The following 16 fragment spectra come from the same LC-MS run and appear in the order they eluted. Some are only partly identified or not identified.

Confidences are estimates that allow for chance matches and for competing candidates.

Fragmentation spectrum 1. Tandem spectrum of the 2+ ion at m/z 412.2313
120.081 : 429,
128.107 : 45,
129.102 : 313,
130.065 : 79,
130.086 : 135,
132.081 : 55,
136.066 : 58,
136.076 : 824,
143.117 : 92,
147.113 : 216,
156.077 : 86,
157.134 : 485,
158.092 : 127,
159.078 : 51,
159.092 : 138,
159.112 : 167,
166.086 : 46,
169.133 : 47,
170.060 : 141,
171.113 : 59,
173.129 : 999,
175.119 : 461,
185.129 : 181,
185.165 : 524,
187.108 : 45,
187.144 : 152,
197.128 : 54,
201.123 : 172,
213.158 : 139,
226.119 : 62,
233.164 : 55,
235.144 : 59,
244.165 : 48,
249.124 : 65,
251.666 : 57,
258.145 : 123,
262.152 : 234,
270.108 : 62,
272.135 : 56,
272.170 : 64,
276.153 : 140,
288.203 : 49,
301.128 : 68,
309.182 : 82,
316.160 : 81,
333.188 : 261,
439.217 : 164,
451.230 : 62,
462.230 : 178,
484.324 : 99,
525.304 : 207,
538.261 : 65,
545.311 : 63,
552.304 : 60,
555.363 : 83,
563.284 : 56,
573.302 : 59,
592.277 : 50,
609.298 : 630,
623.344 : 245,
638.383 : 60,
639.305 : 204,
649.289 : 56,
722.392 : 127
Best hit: SLALYEK
Conf.: 98%
Modifications: none; Molecular formula: C38H62N8O12
Matched peaks: 147.113 is y1; 276.153 is y2; 439.217 is y3; 552.304 is y4; 623.344 is y5; 201.123 is b2; 129.102 is y1-H2O; 130.086 is y1-NH3; 258.145 is y2-H2O; 173.129 is a2; 244.165 is a3; 136.076 is immonium Y

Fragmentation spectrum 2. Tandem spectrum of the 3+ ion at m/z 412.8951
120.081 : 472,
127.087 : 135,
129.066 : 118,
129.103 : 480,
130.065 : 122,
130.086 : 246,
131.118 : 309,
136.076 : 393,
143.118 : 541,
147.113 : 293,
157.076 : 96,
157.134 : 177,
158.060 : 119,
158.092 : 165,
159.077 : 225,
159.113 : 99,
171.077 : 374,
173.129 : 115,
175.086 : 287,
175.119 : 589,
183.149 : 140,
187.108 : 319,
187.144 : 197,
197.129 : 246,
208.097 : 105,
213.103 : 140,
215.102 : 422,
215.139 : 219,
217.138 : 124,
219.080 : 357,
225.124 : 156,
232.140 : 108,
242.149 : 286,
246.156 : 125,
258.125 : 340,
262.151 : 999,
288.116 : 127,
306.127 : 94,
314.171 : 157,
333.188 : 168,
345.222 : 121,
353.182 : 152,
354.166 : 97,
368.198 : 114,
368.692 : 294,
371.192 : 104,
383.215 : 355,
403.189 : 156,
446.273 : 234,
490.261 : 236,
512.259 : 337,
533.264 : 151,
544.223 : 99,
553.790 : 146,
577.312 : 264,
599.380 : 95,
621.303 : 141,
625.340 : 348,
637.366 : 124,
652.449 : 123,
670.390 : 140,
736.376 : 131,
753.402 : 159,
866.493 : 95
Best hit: LQELQLEHAR
Conf.: 99%
Modifications: none; Molecular formula: C53H89N17O17
Matched peaks: 175.119 is y1; 246.156 is y2; 383.215 is y3; 512.259 is y4; 625.340 is y5; 753.402 is y6; 866.493 is y7; 242.149 is b2; 371.192 is b3; 158.092 is y1-NH3; 736.376 is y6-NH3; 368.198 is y6-H2O++; 368.692 is y6-NH3++; 553.790 is y9-NH3++; 225.124 is b2-NH3; 353.182 is b3-H2O; 354.166 is b3-NH3

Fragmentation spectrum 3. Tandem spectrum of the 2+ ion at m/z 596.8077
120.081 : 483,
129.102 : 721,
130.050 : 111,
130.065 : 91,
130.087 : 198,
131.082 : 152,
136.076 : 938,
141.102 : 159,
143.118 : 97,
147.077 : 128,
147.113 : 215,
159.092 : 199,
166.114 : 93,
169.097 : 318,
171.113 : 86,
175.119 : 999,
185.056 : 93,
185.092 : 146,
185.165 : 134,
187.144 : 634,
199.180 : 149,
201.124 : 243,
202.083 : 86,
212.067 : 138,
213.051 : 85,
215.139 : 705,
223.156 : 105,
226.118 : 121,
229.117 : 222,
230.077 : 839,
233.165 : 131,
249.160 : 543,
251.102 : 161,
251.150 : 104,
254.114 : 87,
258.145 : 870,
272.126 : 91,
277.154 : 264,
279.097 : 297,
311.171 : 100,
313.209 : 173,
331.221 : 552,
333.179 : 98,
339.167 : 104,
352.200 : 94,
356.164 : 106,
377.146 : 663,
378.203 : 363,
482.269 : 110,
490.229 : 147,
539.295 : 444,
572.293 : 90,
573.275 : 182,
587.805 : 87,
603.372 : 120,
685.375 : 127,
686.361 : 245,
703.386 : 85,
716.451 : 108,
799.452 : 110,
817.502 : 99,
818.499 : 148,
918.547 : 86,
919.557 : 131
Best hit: DNFIISGDRR
Conf.: 99%
Modifications: none; Molecular formula: C50H81N17O17
Matched peaks: 175.119 is y1; 331.221 is y2; 703.386 is y6; 352.200 is y6++; 482.269 is y8++; 539.295 is y9++; 230.077 is b2; 377.146 is b3; 490.229 is b4; 313.209 is y2-H2O; 572.293 is y5-H2O; 573.275 is y5-NH3; 685.375 is y6-H2O; 686.361 is y6-NH3; 212.067 is b2-H2O; 213.051 is b2-NH3; 202.083 is a2; 587.805 is precursor-H2O++; 258.145 is internal ISG; 120.081 is immonium F

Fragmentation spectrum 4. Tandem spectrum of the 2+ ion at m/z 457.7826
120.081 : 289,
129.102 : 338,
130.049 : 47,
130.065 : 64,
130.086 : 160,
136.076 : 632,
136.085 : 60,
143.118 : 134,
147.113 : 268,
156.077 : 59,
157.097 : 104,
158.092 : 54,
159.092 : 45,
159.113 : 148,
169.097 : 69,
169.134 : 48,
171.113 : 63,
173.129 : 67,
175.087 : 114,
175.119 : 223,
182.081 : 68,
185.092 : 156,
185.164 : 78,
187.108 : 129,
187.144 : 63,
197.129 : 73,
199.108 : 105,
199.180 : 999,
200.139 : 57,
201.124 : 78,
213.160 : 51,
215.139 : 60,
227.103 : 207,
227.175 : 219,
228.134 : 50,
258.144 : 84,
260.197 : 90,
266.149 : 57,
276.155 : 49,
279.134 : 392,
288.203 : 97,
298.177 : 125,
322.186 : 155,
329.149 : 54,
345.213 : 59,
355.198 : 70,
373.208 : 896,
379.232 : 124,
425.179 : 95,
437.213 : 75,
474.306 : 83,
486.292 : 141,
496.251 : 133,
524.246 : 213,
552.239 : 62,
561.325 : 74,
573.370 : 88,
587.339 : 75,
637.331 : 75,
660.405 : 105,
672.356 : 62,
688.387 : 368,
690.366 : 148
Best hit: LLTTLPEK
Conf.: 99%
Modifications: none; Molecular formula: C42H75N9O13
Matched peaks: 147.113 is y1; 276.155 is y2; 373.208 is y3; 486.292 is y4; 587.339 is y5; 688.387 is y6; 227.175 is b2; 129.102 is y1-H2O; 130.086 is y1-NH3; 258.144 is y2-H2O; 355.198 is y3-H2O; 199.180 is a2

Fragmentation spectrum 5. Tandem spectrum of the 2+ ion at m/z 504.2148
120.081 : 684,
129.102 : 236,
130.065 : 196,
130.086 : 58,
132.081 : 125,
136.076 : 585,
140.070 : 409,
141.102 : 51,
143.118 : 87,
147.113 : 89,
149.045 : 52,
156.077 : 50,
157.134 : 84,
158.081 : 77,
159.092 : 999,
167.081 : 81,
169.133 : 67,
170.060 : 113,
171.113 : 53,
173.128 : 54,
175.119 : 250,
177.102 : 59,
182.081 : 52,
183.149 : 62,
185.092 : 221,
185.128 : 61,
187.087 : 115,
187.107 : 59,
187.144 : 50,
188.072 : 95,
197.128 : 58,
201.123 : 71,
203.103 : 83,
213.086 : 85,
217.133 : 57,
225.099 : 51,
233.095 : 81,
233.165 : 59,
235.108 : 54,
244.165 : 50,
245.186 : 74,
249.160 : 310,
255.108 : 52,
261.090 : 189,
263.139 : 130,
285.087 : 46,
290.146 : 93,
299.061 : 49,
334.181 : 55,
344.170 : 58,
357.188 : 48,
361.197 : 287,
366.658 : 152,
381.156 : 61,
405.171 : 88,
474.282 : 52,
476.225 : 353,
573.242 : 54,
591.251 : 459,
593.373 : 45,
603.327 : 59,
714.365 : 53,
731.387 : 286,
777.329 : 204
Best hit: ETWDDRW
Conf.: 98%
Modifications: none; Molecular formula: C45H58N12O15
Matched peaks: 361.197 is y2; 476.225 is y3; 591.251 is y4; 777.329 is y5; 187.087 is y1-H2O; 344.170 is y2-NH3; 573.242 is y4-H2O; 213.086 is b2-H2O; 203.103 is a2; 159.092 is immonium W

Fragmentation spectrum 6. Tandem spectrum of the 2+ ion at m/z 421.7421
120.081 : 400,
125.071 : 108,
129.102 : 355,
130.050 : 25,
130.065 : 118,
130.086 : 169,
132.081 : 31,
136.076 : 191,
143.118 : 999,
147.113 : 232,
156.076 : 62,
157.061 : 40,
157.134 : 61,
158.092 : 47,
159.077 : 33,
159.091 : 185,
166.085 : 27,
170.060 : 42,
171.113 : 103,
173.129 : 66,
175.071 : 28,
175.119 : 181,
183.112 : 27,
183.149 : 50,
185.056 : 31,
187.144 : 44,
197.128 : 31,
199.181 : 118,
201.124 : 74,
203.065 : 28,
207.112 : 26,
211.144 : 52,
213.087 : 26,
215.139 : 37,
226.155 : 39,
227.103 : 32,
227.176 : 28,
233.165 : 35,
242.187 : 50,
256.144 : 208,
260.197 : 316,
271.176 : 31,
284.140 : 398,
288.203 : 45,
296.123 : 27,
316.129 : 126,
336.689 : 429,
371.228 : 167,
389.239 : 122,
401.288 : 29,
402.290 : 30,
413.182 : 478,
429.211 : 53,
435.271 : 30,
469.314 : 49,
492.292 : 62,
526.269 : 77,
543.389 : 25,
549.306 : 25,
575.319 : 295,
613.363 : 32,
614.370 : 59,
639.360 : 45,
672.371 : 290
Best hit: WEPLAVK
Conf.: 45%
Other possibilities: something else (55%)
Matched peaks: 147.113 is y1; 316.129 is b2; 413.182 is b3; 526.269 is b4; 129.102 is y1-H2O; 130.086 is y1-NH3; 639.360 is y6-NH3; 159.091 is immonium W

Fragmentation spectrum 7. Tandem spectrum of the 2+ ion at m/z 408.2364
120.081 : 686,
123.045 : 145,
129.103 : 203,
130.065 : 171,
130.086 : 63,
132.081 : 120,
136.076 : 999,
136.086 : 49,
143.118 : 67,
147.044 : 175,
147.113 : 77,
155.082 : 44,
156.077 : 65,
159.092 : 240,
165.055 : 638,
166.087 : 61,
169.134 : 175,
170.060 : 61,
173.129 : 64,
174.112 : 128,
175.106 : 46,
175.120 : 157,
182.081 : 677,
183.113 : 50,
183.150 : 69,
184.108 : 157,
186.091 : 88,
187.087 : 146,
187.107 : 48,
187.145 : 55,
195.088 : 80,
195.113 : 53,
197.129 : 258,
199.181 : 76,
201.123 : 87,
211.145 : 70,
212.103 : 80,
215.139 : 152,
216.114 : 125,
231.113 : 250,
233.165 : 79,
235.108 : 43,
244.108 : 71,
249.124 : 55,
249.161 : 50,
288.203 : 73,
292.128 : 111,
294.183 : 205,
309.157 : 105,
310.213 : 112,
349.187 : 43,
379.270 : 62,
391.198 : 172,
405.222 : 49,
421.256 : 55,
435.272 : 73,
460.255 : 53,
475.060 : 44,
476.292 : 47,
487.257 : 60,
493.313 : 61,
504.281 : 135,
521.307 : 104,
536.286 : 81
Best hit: NPPVILY
Conf.: 90%
Modifications: none; Molecular formula: C40H62N8O10
Matched peaks: 182.081 is y1; 212.103 is b2; 309.157 is b3; 521.307 is b5; 292.128 is b3-NH3; 391.198 is b4-NH3; 504.281 is b5-NH3; 184.108 is a2; 493.313 is a5; 294.183 is internal PPV; 310.213 is internal PVI; 136.076 is immonium Y

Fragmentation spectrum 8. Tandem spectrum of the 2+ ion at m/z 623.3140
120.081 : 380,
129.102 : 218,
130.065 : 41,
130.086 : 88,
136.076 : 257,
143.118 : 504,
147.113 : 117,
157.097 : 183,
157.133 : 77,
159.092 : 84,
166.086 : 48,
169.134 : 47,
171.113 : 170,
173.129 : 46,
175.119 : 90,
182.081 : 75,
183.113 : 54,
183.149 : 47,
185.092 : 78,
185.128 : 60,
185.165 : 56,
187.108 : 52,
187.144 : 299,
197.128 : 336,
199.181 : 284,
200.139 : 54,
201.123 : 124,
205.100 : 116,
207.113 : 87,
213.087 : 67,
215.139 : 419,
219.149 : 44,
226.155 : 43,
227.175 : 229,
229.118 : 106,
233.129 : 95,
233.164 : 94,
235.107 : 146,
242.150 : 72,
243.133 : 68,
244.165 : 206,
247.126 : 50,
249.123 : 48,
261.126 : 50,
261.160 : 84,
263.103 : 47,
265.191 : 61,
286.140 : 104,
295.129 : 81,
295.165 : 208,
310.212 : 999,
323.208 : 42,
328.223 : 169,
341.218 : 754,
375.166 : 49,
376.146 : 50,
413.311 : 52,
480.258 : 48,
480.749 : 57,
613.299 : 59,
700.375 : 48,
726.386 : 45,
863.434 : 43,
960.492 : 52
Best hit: GLDPYN(deam)MLPPK
Conf.: 95%
Modifications: deamidation on N6; Molecular formula: C57H88N12O17S
Matched peaks: 147.113 is y1; 244.165 is y2; 341.218 is y3; 700.375 is y6; 863.434 is y7; 960.492 is y8; 480.749 is y8++; 171.113 is b2; 286.140 is b3; 129.102 is y1-H2O; 130.086 is y1-NH3; 226.155 is y2-H2O; 323.208 is y3-H2O; 143.118 is a2; 136.076 is immonium Y

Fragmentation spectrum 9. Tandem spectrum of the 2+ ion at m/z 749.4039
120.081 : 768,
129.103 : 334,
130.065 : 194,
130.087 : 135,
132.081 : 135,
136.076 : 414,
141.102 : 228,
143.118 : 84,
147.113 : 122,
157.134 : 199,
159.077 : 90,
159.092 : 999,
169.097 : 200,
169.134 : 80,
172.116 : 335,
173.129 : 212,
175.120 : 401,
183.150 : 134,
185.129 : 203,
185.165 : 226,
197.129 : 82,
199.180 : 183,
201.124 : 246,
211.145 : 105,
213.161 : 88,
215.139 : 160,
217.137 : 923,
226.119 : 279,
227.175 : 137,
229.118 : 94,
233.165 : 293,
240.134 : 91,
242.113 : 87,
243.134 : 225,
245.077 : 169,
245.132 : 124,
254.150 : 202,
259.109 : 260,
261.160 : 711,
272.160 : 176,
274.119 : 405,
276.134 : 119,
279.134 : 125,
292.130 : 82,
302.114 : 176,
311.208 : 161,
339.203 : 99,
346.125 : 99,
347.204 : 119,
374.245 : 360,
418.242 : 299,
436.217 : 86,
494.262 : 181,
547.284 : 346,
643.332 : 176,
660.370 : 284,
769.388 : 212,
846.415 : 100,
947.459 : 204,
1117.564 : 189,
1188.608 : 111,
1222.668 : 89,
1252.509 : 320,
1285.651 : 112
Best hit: IVPAGLTENELWR
Conf.: 75%
Other possibilities: something else (25%)
Matched peaks: 175.120 is y1; 846.415 is y6; 947.459 is y7; 1117.564 is y9; 1188.608 is y10; 1285.651 is y11; 643.332 is y11++; 213.161 is b2; 185.165 is a2; 159.092 is immonium W

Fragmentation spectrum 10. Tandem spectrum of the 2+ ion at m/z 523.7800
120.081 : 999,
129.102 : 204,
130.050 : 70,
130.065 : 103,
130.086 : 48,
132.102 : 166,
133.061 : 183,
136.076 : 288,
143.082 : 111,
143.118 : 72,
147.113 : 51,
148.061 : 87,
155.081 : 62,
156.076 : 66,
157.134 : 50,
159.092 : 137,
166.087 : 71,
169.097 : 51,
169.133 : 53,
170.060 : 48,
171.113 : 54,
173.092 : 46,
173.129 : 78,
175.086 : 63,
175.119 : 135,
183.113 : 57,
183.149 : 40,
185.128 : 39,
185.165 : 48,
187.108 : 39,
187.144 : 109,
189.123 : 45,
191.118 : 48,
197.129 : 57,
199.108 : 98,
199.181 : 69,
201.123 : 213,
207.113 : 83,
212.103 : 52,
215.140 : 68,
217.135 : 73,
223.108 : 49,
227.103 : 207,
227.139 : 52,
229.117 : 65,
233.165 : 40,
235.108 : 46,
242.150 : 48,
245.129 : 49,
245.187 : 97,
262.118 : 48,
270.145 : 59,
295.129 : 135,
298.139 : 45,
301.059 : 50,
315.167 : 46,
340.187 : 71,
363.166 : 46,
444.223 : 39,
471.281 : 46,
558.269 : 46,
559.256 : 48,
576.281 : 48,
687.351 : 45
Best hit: AAATFNPELI
Conf.: 75%
Other possibilities: something else (25%)
Matched peaks: 132.102 is y1; 245.187 is y2; 471.281 is y4; 143.082 is b2; 315.167 is b4; 576.281 is b6; 444.223 is b5-H2O; 558.269 is b6-H2O; 559.256 is b6-NH3; 340.187 is internal PEL; 363.166 is internal TFN; 120.081 is immonium F

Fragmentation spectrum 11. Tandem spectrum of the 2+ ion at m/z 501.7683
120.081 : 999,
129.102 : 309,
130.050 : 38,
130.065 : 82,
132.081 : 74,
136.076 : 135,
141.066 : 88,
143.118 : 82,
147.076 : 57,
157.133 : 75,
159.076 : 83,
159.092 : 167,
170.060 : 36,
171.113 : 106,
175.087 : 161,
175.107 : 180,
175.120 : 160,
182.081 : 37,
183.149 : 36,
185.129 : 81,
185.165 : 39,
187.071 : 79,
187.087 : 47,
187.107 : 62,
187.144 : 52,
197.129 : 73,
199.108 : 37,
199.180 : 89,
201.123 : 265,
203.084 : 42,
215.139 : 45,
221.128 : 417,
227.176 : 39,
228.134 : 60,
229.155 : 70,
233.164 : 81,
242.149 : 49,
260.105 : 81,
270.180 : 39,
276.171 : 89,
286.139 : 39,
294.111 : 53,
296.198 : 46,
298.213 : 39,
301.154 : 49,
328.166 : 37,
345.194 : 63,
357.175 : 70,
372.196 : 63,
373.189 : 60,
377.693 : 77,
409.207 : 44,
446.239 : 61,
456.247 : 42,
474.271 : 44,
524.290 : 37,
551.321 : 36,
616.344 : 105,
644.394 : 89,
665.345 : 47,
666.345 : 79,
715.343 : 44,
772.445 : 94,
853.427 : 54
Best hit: ADIGVAMGIVG
Conf.: 80%
Other possibilities: something else (20%)
Matched peaks: 175.107 is y2; 187.071 is b2; 357.175 is b4; 456.247 is b5; 715.343 is b8; 270.180 is y3-H2O; 159.076 is a2

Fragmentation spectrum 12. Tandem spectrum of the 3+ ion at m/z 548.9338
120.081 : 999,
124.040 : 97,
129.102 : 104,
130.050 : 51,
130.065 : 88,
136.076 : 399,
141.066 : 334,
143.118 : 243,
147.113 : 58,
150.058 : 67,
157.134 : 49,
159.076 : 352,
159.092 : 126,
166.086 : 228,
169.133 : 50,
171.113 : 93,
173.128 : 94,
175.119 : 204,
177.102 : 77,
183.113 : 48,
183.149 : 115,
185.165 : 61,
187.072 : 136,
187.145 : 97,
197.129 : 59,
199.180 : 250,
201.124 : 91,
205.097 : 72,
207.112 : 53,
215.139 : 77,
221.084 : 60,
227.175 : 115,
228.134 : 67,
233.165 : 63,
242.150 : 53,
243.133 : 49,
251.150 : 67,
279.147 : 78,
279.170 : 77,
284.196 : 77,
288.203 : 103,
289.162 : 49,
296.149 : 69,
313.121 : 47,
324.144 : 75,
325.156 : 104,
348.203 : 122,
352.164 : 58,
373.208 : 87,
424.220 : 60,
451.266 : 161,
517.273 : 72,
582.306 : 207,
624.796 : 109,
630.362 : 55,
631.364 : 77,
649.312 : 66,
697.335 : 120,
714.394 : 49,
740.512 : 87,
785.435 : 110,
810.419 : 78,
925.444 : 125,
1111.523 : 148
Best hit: GEPIHWDLDMYIR
Conf.: 99%
Modifications: none; Molecular formula: C75H109N19O21S
Matched peaks: 175.119 is y1; 288.203 is y2; 451.266 is y3; 582.306 is y4; 697.335 is y5; 810.419 is y6; 925.444 is y7; 1111.523 is y8; 624.796 is y9++; 187.072 is b2; 159.076 is a2; 348.203 is internal PIH; 649.312 is internal PIHWD; 136.076 is immonium Y; 159.092 is immonium W

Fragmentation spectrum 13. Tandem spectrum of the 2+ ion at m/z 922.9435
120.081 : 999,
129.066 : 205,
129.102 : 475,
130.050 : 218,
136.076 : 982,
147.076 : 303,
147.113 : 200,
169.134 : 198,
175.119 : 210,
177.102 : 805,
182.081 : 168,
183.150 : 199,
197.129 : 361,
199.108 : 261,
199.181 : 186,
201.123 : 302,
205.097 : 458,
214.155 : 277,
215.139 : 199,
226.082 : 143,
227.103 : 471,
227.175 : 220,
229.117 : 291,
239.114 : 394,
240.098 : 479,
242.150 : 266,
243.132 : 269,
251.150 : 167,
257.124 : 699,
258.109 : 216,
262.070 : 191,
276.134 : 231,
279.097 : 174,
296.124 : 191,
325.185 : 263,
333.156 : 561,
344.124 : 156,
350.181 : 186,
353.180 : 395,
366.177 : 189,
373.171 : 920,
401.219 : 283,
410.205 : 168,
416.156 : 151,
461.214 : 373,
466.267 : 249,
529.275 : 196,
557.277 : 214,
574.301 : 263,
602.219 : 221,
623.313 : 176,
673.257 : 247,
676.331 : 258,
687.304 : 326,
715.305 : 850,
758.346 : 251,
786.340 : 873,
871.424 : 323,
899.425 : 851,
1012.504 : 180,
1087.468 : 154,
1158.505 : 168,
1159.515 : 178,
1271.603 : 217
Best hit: GFQQILAGEYDHLPEQ
Conf.: 99%
Modifications: none; Molecular formula: C83H121N21O27
Matched peaks: 147.076 is y1; 373.171 is y3; 623.313 is y5; 1087.468 is y9; 1158.505 is y10; 205.097 is b2; 333.156 is b3; 461.214 is b4; 574.301 is b5; 129.066 is y1-H2O; 130.050 is y1-NH3; 258.109 is y2-H2O; 557.277 is b5-NH3; 177.102 is a2; 242.150 is internal LAG; 366.177 is internal DHL; 416.156 is internal YDH; 120.081 is immonium F; 136.076 is immonium Y; 1159.515 is y10 iso1

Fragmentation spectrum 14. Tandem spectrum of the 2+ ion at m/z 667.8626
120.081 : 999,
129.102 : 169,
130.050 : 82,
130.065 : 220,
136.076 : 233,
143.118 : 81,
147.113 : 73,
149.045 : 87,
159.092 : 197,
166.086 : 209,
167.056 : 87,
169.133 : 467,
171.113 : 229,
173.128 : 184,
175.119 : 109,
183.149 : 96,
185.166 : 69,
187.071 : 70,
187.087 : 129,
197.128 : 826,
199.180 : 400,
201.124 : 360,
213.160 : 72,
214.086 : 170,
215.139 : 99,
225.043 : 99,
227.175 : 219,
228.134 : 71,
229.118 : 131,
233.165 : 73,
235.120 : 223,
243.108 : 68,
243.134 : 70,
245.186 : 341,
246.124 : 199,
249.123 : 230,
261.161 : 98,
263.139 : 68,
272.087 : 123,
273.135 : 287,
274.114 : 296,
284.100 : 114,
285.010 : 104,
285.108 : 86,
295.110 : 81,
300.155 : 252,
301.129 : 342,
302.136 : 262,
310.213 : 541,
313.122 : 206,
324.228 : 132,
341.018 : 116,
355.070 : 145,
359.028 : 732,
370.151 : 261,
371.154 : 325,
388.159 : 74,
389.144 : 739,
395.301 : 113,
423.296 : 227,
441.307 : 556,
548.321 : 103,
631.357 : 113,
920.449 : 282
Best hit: unknown

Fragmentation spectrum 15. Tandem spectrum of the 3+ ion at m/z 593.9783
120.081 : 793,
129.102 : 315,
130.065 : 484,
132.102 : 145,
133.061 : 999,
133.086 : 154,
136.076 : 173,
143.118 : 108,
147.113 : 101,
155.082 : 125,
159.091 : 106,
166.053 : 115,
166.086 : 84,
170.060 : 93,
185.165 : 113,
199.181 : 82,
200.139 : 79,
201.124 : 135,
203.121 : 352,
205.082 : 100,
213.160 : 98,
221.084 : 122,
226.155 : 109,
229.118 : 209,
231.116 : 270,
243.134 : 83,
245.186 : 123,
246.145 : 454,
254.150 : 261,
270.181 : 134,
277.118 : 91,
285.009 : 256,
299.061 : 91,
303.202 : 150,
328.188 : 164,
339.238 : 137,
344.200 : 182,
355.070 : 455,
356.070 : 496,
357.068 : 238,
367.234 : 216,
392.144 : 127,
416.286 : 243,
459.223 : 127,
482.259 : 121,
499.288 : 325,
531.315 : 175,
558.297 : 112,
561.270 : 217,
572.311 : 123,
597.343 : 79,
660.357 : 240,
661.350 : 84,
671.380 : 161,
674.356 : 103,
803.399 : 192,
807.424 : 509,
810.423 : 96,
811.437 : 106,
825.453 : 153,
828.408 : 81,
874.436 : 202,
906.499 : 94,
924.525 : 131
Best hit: KADM(ox)VIEAVFEDLGVK
Conf.: 99%
Modifications: oxidation on M4; Molecular formula: C79H130N18O26S
Matched peaks: 147.113 is y1; 303.202 is y3; 416.286 is y4; 531.315 is y5; 660.357 is y6; 807.424 is y7; 906.499 is y8; 200.139 is b2; 561.270 is b5; 674.356 is b6; 803.399 is b7; 874.436 is b8; 129.102 is y1-H2O; 270.181 is internal LGV; 392.144 is internal FED; 120.081 is immonium F

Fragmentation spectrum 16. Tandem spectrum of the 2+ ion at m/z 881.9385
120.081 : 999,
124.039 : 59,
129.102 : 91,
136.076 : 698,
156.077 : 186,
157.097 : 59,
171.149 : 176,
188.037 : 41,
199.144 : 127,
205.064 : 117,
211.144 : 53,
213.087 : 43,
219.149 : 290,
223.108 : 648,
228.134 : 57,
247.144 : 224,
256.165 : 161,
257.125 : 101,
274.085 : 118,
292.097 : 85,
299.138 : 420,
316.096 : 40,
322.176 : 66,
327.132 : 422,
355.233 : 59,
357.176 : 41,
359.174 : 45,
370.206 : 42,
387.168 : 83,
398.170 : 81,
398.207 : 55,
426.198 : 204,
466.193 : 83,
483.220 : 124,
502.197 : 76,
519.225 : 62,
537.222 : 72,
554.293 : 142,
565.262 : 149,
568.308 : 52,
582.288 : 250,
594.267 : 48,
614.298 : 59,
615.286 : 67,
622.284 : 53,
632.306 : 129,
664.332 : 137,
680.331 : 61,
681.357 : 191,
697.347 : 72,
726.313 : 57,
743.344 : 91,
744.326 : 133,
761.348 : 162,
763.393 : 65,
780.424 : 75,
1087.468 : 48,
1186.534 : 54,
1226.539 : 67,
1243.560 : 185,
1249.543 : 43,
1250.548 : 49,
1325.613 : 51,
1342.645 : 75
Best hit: GM(ox)SLNLEPDNVGVVVFG
Conf.: 99%
Modifications: oxidation on M2; Molecular formula: C77H123N19O26S
Matched peaks: 223.108 is y2; 322.176 is y3; 205.064 is b2; 292.097 is b3; 519.225 is b5; 632.306 is b6; 761.348 is b7; 1087.468 is b10; 1186.534 is b11; 1243.560 is b12; 1342.645 is b13; 274.085 is b3-H2O; 387.168 is b4-H2O; 502.197 is b5-NH3; 568.308 is b6-CH4SO; 614.298 is b6-H2O; 615.286 is b6-NH3; 697.347 is b7-CH4SO; 743.344 is b7-H2O; 744.326 is b7-NH3; 1226.539 is b12-NH3; 1325.613 is b13-NH3; 256.165 is internal VGV; 327.132 is internal PDN; 355.233 is internal VGVV; 357.176 is internal NLE; 370.206 is internal NVGV; 426.198 is internal PDNV; 483.220 is internal PDNVG; 582.288 is internal PDNVGV; 120.081 is immonium F

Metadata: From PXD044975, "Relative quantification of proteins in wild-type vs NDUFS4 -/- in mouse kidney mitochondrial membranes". The sample was taken from Mus musculus. The enzyme used for digestion was trypsin. The mass spectrometer used was Q Exactive HF, with HCD as the fragmentation method.